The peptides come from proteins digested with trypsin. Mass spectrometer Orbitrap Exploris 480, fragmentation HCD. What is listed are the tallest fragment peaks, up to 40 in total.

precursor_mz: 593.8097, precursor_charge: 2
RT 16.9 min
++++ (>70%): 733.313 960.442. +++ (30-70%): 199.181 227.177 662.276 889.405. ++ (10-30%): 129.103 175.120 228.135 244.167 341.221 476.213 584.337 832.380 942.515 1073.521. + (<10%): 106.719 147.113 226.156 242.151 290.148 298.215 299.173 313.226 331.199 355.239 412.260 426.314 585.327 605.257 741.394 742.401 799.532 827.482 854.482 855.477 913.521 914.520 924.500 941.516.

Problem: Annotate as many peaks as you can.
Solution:
175.120: y1 +R
290.148: y2 +D
476.213: y4 +GE
605.257: y5 +E
662.276: y6 +G
733.313: y7 +A
832.380: y8 +V
889.405: y9 +G
960.442: y10 +A
1073.521: y11 +L
227.177: b2 +IL
298.215: b3 +A
355.239: b4 +G
199.181: a2
228.135: int(AGV)
242.151: int(LAG)
299.173: int(AGVA)
341.221: int(LAGV)

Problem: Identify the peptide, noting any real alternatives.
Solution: {"ILAGVAGEGEDR": 0.99}
Probably mixed in: GRVEELGLSPK, charge 2, m/z 592.84; its peaks: y1 147.113, y2 244.167, y3 331.199, b7 741.394, b8 854.482, b9 941.516